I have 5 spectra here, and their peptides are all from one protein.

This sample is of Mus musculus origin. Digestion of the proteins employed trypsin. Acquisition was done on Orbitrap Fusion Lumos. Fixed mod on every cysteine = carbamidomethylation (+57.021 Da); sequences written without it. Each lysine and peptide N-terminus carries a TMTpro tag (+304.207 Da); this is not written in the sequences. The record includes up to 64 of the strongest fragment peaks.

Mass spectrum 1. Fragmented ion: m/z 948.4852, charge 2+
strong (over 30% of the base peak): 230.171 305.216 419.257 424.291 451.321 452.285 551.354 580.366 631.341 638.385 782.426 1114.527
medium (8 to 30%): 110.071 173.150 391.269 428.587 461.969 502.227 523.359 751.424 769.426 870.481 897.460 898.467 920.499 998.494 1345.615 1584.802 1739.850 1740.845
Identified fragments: 451.32 is y1, 580.37 is y2, 782.43 is y4, 897.46 is y5, 998.49 is y6, 1345.62 is y9, 452.29 is b1, 551.35 is b2, 638.39 is b3, 769.43 is b4, 898.47 is b5, 751.42 is b4-H2O, 424.29 is a1, 523.36 is a2, 305.22 is cleaved tag
Possible identities: {"FVSMETDSDEK": "99%"}

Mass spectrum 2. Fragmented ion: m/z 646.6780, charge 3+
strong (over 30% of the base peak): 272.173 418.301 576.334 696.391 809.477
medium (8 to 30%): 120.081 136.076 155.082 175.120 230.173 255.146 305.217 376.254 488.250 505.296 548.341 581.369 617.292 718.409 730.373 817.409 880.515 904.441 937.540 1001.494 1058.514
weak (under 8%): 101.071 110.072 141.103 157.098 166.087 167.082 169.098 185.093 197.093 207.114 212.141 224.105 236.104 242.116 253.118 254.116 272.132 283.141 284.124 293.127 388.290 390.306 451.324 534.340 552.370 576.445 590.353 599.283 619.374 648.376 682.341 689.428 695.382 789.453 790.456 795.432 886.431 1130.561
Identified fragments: 175.12 is y1, 272.17 is y2, 488.25 is y4, 617.29 is y5, 730.37 is y6, 817.41 is y7, 904.44 is y8, 1001.49 is y9, 1058.51 is y10, 418.30 is b1, 581.37 is b2, 696.39 is b3, 809.48 is b4, 880.52 is b5, 937.54 is b6, 255.15 is y2-NH3, 599.28 is y5-H2O, 886.43 is y8-H2O, 390.31 is a1, 155.08 is internal-GP, 157.10 is internal-PS-CO, 167.08 is internal-PS-H2O, 185.09 is internal-PS, 224.11 is internal-GPS-H2O, 242.12 is internal-GPS, 136.08 is immonium Y, 305.22 is cleaved tag
Possible identities: {"LYDLAGPSSIESEPR": "99%"}

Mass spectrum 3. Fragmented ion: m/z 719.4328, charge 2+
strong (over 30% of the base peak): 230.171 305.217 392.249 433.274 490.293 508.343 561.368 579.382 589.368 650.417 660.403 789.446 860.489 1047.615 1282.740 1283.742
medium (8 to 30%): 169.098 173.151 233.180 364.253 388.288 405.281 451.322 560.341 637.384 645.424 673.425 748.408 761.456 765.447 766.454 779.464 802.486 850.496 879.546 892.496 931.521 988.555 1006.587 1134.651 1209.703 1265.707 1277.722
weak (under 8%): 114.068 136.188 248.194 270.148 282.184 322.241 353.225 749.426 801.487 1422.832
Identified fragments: 451.32 is y1, 508.34 is y2, 637.38 is y3, 765.45 is y4, 392.25 is b1, 560.34 is b3, 673.43 is b4, 801.49 is b5, 364.25 is a1, 282.18 is internal-PAI, 305.22 is cleaved tag, 802.49 is b5 M+1
Possible identities: {"SPAIQEGK": "99%"}
Looks chimeric with: QGVAEAAGK (2+), giving 579.38 is y3, 589.37 is b3, 650.42 is y4, 660.40 is b4, 779.46 is y5, 789.45 is b5, 850.50 is y6, 860.49 is b6, 931.52 is b7, 1006.59 is y8

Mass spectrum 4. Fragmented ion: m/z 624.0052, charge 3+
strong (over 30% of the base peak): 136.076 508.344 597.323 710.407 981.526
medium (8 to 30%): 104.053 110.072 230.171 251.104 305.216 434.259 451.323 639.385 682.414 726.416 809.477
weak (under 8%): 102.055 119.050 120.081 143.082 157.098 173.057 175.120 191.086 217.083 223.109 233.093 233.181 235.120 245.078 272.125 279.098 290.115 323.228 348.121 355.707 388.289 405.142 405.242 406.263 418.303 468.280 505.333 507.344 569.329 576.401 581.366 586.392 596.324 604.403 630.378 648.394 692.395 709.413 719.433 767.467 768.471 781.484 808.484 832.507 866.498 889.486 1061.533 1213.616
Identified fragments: 451.32 is y1, 508.34 is y2, 639.39 is y3, 726.42 is y4, 889.49 is y5, 1061.53 is y7, 434.26 is b1, 597.32 is b2, 710.41 is b3, 809.48 is b4, 866.50 is b5, 981.53 is b6, 692.40 is b3-H2O, 1213.62 is b8-H2O, 406.26 is a1, 569.33 is a2, 682.41 is a3, 781.48 is a4, 157.10 is internal-VG, 173.06 is internal-GD, 223.11 is internal-YS-CO, 233.09 is internal-YS-H2O, 251.10 is internal-YS, 272.13 is internal-VGD, 279.10 is internal-DY, 102.06 is immonium E, 104.05 is immonium M, 136.08 is immonium Y, 305.22 is cleaved tag
Possible identities: {"EYLVGDYSMGK": "99%"}

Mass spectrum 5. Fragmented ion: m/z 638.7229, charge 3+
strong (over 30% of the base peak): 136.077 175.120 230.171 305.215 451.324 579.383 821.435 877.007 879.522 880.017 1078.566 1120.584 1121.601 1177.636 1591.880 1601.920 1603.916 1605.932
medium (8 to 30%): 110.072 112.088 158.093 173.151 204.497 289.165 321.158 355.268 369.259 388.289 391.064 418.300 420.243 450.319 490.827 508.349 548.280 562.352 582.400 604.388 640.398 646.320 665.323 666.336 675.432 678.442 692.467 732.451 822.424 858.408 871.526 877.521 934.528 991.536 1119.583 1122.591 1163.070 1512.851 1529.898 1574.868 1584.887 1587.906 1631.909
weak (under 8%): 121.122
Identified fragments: 175.12 is y1, 821.44 is y8, 934.53 is y9, 991.54 is y10, 1078.57 is y11, 1177.64 is y12, 369.26 is b1²⁺, 490.83 is b4²⁺, 604.39 is b7²⁺, 675.43 is b9²⁺, 732.45 is b10²⁺, 158.09 is y1-NH3, 321.16 is y2-NH3, 548.28 is y4-NH3, 112.09 is immonium R-NH3, 136.08 is immonium Y, 305.22 is cleaved tag
Possible identities: {"KVSGIGGAANLYR": "99%"}

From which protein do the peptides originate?
Brefeldin A-inhibited guanine nucleotide-exchange protein 3 (Arfgef3, Q3UGY8).